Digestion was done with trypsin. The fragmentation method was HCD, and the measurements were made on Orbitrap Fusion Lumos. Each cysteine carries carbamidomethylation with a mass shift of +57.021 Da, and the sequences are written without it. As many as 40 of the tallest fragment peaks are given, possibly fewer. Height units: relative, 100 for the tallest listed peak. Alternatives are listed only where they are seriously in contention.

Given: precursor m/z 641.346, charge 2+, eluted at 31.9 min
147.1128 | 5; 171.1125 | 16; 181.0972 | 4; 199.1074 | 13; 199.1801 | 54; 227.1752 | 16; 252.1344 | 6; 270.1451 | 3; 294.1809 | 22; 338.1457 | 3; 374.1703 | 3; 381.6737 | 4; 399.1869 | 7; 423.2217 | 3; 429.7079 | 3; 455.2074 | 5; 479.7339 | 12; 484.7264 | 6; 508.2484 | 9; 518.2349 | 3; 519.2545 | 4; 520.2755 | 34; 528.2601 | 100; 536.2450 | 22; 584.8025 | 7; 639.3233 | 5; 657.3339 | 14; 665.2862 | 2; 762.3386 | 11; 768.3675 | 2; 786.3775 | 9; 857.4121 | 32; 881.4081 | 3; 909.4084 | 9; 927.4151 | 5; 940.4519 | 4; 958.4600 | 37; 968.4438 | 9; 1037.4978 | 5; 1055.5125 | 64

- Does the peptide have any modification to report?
  The answer is no.

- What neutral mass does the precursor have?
  1280.677 Da, found by subtracting 1.00728 from the m/z and multiplying the difference by 2.

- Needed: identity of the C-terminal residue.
  K (lysine).

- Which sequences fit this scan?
  ILPTAEHPEFK
Estimated confidence: 0.99

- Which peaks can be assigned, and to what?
  528.2601 y9²⁺; 1055.5125 y9; 199.1801 a2; 958.4600 y8; 520.2755 y4; 857.4121 y7; 536.2450 int. PTAEH; 294.1809 y2; 171.1125 int. PT-CO; 227.1752 b2; 657.3339 y5; 199.1074 int. PT; 479.7339 y8²⁺; 786.3775 y6; 584.8025 y10²⁺; 399.1869 int. PTAE; 252.1344 int. PTA-H2O; 1037.4978 y9-H2O; 147.1128 y1; 639.3233 y5-H2O; 519.2545 y9-H2O²⁺; 181.0972 int. PT-H2O; 940.4519 y8-H2O; 338.1457 int. AEH; 423.2217 y3; 374.1703 int. PEF; 270.1451 int. PTA; 768.3675 y6-H2O

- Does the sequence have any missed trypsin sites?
  Missed cleavages: none.